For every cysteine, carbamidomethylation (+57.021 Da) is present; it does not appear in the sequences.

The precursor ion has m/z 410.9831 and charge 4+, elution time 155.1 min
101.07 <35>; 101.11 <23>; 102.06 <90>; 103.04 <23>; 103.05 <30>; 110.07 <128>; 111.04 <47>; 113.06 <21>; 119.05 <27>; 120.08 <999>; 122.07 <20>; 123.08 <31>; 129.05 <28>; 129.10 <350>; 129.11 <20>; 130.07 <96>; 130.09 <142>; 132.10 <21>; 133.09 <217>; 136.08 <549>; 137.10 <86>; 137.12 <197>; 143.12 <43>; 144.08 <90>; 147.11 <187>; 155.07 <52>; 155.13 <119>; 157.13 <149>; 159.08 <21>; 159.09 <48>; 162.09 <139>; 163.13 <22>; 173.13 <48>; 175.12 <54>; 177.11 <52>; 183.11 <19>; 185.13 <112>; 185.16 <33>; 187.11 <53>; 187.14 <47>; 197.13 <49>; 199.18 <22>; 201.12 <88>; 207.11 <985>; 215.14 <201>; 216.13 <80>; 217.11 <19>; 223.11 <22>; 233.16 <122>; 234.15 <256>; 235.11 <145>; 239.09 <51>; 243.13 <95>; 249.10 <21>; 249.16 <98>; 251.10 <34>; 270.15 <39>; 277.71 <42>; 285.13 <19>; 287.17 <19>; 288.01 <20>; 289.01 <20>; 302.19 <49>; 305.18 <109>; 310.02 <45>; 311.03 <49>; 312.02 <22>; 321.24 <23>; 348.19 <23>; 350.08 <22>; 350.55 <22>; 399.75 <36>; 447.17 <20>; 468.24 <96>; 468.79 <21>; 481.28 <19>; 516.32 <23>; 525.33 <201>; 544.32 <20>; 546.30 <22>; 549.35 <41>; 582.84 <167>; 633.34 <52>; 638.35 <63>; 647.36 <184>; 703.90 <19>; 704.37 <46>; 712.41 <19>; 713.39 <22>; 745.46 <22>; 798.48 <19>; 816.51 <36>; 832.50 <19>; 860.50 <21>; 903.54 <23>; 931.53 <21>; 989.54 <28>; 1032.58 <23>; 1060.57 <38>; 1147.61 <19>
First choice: SFLEDIRKALYASK - 99%
Elemental formula: C75H121N19O22
Calculated monoisotopic mass: 1639.8934 Da
Bonds covered: 11 of 13
Protein: 6-phosphogluconate dehydrogenase, decarboxylating (PGD, P52209)
Taxon: Homo sapiens
Ion assignments: 147.11 (y1); 234.15 (y2); 305.18 (y3); 468.24 (y4); 468.79 (y8 2+); 525.33 (y9 2+); 350.55 (y9 3+); 582.84 (y10 2+); 647.36 (y11 2+); 703.90 (y12 2+); 235.11 (b2); 348.19 (b3); 989.54 (b8); 1060.57 (b9); 129.10 (y1-H2O); 130.09 (y1-NH3); 216.13 (y2-H2O); 287.17 (y3-H2O); 516.32 (y9-H2O 2+); 638.35 (y11-H2O 2+); 207.11 (a2); 1032.58 (a9); 157.13 (AL-CO internal); 159.08 (AS internal); 185.13 (AL internal); 215.14 (LE-CO internal); 243.13 (LE internal); 101.11 (immonium K); 102.06 (immonium E); 120.08 (immonium F); 136.08 (immonium Y)

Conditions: The material is from Homo sapiens. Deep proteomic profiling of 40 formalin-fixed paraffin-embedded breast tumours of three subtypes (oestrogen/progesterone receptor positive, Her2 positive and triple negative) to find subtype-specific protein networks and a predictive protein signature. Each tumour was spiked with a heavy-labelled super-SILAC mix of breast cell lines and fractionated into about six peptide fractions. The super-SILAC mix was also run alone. Experimental condition: material: breast tumour tissue (FFPE) spiked with super-SILAC mix. Protease: trypsin. Frag. method: HCD.